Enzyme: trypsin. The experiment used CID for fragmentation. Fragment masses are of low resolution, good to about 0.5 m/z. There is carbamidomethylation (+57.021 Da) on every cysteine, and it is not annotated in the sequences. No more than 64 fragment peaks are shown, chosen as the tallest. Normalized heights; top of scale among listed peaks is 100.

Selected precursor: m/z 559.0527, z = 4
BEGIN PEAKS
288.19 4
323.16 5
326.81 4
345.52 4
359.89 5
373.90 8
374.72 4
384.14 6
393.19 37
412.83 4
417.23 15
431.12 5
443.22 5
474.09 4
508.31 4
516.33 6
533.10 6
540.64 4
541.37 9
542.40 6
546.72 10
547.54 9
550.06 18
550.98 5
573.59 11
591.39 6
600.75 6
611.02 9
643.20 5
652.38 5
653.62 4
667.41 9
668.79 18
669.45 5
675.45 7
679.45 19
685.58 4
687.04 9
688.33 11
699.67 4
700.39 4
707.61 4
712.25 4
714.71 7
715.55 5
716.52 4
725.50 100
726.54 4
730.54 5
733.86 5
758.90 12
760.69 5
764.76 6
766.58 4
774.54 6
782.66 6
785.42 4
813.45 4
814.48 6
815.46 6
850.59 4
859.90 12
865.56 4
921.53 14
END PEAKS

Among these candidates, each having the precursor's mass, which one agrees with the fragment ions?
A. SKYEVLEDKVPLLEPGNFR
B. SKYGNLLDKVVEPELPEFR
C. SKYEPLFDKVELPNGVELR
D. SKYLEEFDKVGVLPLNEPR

C; SKYEPLFDKVELPNGVELR.

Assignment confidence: 0.99
Annotated peaks: y2 = 288.19; y7++ = 393.19; y3 = 417.23; b4 = 508.31; y4 = 516.33; b15+++ or y5 = 573.59; b11++ = 668.79; b18+++ or y6 = 687.04; b6-H2O = 700.39; b12++ = 725.50; y13++ = 758.90; b15++ = 859.90; b7 = 865.56